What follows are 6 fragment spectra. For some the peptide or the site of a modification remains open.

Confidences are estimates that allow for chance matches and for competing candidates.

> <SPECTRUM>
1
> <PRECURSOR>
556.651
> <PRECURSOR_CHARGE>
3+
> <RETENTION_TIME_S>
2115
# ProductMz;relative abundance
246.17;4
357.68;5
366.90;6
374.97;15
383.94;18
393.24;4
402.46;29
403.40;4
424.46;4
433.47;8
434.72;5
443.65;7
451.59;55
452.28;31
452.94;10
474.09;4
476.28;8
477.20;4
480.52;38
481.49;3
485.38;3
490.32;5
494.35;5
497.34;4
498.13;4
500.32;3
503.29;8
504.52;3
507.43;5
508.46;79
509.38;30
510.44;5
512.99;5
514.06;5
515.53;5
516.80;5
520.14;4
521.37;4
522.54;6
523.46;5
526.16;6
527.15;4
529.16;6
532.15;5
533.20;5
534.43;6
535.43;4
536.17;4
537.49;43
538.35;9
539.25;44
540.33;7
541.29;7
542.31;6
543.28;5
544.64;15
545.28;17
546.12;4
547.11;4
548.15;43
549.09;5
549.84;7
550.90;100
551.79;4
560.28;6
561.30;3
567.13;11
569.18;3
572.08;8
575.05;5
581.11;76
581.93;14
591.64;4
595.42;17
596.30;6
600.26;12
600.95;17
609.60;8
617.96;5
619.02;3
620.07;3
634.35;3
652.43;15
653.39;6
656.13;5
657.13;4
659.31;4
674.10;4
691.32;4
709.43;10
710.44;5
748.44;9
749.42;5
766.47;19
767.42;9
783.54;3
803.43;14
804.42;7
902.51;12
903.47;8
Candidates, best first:
* [TMTpro]-AANGGGAVGGGSGK[TMTpro], probability 98%
Labelled peaks: 550.90: p-H2O+++, 508.46: y2, 581.11: b12++, 451.59: b8++ or y1, 537.49: b11++, 480.52: b9++, 509.38: y2 13C, 402.46: b7++, 766.47: y6, 383.94: y6++, 595.42: y3, 652.43: y4, 803.43: b7, 902.51: b8, 709.43: y5, 748.44: y6-H2O, 767.42: y6 13C, 433.47: y7++, 903.47: b8 13C, 804.42: b7 13C, 596.30: y3 13C, 653.39: y4 13C, 710.44: y5 13C

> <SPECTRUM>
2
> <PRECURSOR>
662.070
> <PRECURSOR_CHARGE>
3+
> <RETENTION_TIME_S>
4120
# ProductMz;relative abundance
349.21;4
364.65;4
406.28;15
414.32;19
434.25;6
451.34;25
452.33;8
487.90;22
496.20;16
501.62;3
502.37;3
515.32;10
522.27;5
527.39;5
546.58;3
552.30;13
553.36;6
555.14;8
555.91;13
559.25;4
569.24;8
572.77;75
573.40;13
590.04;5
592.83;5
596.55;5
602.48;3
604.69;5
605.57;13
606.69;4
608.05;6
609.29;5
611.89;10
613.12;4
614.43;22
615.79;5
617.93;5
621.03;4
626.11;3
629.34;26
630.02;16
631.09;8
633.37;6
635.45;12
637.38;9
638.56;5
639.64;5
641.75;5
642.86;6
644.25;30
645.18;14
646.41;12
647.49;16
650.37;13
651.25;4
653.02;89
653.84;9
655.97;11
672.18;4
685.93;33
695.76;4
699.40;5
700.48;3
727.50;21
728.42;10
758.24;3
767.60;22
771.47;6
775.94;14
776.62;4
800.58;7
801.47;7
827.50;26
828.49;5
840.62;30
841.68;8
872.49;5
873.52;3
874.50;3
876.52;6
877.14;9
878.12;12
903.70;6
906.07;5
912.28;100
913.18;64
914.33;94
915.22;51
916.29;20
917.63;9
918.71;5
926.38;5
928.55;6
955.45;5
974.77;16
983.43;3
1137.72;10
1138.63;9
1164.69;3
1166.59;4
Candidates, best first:
* [TMTpro]-EYK[TMTpro]DILYK[TMTpro], probability 85%
Labelled peaks: 572.77: b4++, 685.93: b6++, 840.62: y4, 629.34: b5++, 451.34: y1, 614.43: y2, 727.50: y3, 406.28: a1, 775.94: y7++, 728.42: y3 13C, 515.32: b3++, 569.24: a2, 841.68: y4 13C, 452.33: y1 13C

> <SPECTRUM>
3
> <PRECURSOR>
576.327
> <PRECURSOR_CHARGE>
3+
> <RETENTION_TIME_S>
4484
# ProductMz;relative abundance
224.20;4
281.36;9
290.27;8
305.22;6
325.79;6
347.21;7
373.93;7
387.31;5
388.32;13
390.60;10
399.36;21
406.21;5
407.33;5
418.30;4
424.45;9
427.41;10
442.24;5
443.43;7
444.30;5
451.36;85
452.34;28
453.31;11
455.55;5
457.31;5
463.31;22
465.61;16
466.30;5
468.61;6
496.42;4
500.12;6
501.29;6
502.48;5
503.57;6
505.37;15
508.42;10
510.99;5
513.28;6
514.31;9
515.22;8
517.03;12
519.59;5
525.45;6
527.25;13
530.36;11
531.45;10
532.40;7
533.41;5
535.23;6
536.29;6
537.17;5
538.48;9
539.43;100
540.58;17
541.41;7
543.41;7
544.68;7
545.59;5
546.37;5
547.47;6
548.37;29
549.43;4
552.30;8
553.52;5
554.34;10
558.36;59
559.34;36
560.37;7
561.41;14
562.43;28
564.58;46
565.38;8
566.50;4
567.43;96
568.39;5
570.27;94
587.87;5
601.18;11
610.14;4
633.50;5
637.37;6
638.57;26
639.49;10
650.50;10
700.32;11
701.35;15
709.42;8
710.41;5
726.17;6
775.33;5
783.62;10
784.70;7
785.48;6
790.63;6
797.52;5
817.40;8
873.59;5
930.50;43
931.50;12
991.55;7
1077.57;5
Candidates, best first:
* [TMTpro]-YEYGIFAQK[TMTpro], probability 90%
Labelled peaks: 539.43: b6++, 570.27: p-H2O+++, 451.36: y1, 930.50: b5, 562.43: y2-NH3, 452.34: y1 13C, 399.36: y4++, 465.61: b5++, 561.41: y2-H2O, 931.50: b5 13C, 530.36: b6-H2O++, 650.50: y3, 817.40: b4, 1077.57: b6, 797.52: y4

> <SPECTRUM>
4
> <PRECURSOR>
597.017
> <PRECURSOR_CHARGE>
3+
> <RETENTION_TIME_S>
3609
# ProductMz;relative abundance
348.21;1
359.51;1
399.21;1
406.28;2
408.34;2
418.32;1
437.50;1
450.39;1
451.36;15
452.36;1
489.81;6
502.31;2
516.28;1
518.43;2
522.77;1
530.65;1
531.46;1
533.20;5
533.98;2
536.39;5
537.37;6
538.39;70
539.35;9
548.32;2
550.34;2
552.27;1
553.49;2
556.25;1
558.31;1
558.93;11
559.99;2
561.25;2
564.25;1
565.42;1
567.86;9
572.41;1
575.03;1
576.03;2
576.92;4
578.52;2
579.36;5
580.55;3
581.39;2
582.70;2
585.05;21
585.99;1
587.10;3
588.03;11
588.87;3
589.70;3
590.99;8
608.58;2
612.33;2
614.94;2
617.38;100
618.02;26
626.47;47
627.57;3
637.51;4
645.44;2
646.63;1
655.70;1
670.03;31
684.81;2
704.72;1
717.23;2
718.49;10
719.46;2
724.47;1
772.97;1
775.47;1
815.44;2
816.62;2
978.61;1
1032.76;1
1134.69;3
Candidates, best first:
* [TMTpro]-NVVTPYSSVSK[TMTpro], probability 99%
Labelled peaks: 617.38: b3, 538.39: y2, 626.47: b9++, 670.03: b10++, 451.36: y1, 718.49: b4, 567.86: b8-H2O++, 539.35: y2 13C, 590.99: p-H2O+++, 489.81: b6++, 536.39: y7++, 576.92: b8++, 637.51: y3, 1134.69: b8-H2O, 587.10: y8++, 518.43: b2, 719.46: b4 13C, 452.36: y1 13C

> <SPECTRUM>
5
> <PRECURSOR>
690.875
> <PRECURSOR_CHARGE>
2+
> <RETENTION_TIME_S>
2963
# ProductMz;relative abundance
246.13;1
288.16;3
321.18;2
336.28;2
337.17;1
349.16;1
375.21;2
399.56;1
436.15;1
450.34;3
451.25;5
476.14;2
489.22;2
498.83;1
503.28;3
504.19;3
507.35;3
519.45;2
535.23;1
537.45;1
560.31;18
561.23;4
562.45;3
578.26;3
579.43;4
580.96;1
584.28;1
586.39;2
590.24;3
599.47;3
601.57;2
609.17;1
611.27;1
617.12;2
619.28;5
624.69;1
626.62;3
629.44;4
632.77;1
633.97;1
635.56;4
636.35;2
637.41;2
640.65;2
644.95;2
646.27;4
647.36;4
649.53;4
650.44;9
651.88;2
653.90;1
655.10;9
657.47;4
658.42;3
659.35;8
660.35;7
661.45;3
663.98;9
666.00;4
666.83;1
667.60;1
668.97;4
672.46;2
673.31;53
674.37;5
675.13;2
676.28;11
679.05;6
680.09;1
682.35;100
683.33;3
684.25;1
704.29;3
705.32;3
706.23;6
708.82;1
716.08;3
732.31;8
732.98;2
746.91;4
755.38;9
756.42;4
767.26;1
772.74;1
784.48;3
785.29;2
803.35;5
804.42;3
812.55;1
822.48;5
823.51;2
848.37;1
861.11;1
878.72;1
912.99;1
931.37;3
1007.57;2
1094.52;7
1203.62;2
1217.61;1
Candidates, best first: unknown

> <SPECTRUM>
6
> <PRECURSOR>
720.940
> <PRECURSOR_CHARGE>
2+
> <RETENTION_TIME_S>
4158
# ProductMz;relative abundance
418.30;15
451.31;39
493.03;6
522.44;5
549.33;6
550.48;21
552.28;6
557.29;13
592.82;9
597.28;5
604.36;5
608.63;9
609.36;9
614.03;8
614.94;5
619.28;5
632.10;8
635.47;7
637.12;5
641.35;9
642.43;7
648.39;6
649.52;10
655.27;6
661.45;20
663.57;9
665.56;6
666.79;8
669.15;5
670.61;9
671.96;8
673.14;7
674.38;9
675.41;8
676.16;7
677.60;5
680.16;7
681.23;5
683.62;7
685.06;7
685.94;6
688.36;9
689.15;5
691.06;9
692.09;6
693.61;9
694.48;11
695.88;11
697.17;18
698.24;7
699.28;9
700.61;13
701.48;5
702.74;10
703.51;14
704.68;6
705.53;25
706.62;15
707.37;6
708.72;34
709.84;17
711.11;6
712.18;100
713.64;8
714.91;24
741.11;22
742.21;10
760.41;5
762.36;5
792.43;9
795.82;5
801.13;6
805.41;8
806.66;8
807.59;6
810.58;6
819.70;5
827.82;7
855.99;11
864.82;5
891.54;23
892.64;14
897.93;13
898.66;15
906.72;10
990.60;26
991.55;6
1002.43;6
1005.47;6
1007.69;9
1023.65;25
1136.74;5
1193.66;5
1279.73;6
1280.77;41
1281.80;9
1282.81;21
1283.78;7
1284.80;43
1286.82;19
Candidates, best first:
* [TMTpro]-LMNEVVK[TMTpro], probability 75%
Labelled peaks: 712.18: p-H2O++, 451.31: y1, 990.60: b6, 1023.65: y6, 891.54: b5, 550.48: y2, 418.30: b1, 649.52: y3, 663.57: b3, 792.43: b4, 635.47: a3, 549.33: b2, 991.55: b6 13C

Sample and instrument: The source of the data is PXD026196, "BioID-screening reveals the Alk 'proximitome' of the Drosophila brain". The sample analysed here came from Drosophila melanogaster. The study maps proteins in proximity to the receptor tyrosine kinase Alk in the Drosophila larval brain by in vivo proximity labelling with BirA*, TurboID and miniTurbo fused to endogenous Alk via CRISPR/Cas9 knock-in. Biotinylated proteins were enriched on streptavidin and quantified by multiplexed TMTpro LC-MS/MS against control brains. Recorded for this sample: material: larval brain; extract: streptavidin pull-down of biotinylated proteins. Proteolysis was carried out with trypsin. Fragmentation was carried out by CID, with Orbitrap Fusion Lumos as the instrument. MS2 resolution: low (0.5 m/z tolerance).